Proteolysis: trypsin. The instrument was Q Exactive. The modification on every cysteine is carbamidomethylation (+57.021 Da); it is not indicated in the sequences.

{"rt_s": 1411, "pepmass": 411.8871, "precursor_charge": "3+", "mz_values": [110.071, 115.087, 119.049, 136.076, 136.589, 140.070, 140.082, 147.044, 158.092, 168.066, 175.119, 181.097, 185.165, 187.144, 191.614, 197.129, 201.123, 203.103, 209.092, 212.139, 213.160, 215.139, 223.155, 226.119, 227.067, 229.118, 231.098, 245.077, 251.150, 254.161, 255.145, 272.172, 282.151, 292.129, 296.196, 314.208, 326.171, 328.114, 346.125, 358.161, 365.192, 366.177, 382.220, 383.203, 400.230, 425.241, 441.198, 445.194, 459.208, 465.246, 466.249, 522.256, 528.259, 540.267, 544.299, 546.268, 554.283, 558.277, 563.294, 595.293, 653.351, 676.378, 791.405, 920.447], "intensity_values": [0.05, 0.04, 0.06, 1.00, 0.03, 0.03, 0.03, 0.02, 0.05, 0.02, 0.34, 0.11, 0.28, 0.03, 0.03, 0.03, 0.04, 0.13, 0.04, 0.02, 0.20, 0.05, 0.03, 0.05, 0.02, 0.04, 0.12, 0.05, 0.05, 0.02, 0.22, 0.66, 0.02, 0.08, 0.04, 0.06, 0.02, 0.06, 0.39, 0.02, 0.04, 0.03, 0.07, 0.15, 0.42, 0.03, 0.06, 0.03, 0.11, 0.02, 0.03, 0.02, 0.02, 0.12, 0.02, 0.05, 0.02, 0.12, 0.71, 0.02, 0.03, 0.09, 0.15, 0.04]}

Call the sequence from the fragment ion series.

Precursor record: m/z 411.8871 | charge 3+ | neutral mass 1232.639 Da.

Stepping through the y ions from the C-terminus, beginning from water plus a proton (19.018):
y1 175.119: +156.101 = R
y2 272.172: +97.053 = P
y3 400.230: +128.058 = Q
y4 563.294: +163.064 = Y
y5 676.378: +113.084 = L/I
y6 791.405: +115.027 = D
y7 920.447: +129.042 = E
How far from the last y ion to MH+? 313.20 = a gap that this step does not resolve

b series read N-terminus first; origin at a proton (1.007):
b2 213.160: +212.153 = a gap (could be L/I + V, in either order)
b3 314.208: +101.048 = T
b5 558.277: +244.069 = a gap (could be D + E, or M(+15.99) + P, in either order)

Putting the steps together: <gap 212.153>TEDLYQPR. This is not a full sequence. L stands for leucine or isoleucine, which have the same mass.

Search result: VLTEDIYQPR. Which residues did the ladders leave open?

212.153: VL, 212.152 by calculation
Whole peptide: calculated 1232.640 Da, measured 1232.639.

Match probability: 0.99
Peak labels: 136.076 = immonium Y, 563.294 = y4+, 272.172 = y2+, 400.230 = y3+, 346.125 = int. TED, 175.119 = y1+, 185.165 = a2+, 255.145 = y2-NH3+, 213.160 = b2+, 791.405 = y6+, 383.203 = y3-NH3+, 203.103 = int. TE-CO, 231.098 = int. TE, 558.277 = b5+, 540.267 = b5-H2O+, 459.208 = int. LTED, 676.378 = y5+, 292.129 = int. YQ, 382.220 = y3-H2O+, 314.208 = b3+, 328.114 = int. TED-H2O, 158.092 = y1-NH3+, 215.139 = int. LT, 245.077 = int. ED, 546.268 = y4-NH3+, 226.119 = int. QP, 201.123 = int. DI-CO, 296.196 = b3-H2O+, 229.118 = int. DI, 920.447 = y7+, 653.351 = b6-H2O+, 425.241 = b4-H2O+, 197.129 = int. LT-H2O, 187.144 = int. LT-CO, 136.589 = y2++, 282.151 = y4++, 254.161 = y2-H2O+, 358.161 = int. EDI, 227.067 = int. ED-H2O